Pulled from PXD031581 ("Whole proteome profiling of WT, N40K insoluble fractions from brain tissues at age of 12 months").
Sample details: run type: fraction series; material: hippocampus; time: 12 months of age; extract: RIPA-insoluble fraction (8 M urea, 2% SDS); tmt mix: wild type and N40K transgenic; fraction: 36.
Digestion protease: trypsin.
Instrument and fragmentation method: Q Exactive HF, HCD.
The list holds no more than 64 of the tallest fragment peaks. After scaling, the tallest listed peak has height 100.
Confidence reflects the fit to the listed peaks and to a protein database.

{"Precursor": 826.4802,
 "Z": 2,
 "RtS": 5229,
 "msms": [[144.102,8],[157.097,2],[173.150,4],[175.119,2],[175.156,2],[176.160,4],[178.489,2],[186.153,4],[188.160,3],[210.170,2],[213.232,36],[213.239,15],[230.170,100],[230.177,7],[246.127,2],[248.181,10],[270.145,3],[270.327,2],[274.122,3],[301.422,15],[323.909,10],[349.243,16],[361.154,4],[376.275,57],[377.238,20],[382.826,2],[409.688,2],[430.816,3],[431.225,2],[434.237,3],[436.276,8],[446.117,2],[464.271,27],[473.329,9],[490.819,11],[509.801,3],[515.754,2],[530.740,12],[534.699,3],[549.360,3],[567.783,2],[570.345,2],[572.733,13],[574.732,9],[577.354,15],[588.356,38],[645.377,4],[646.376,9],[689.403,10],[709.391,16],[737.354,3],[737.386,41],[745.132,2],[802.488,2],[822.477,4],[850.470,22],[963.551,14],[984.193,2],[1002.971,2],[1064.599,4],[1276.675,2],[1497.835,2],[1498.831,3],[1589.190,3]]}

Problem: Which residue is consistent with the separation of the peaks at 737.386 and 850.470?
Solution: That is a gap of 113.084, so it matches leucine or isoleucine (L/I) (residue mass 113.084).

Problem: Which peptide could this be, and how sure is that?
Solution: [TMT6plex]-FSLC[Carbamidomethyl]ILTPDK[TMT6plex] - very high

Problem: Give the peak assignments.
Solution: 376.28 y1; 588.36 y3; 689.40 y4; 802.49 y5; 377.24 b1; 464.27 b2; 577.35 b3; 737.39 b4; 850.47 b5; 963.55 b6; 1064.60 b7; 1276.68 b9; 570.35 y3-H2O; 349.24 a1; 436.28 a2; 549.36 a3; 709.39 a4; 822.48 a5; 246.13 internal LC[Carbamidomethyl]-CO; 274.12 internal LC[Carbamidomethyl]; 361.15 internal SLC[Carbamidomethyl]; 230.17 intact tag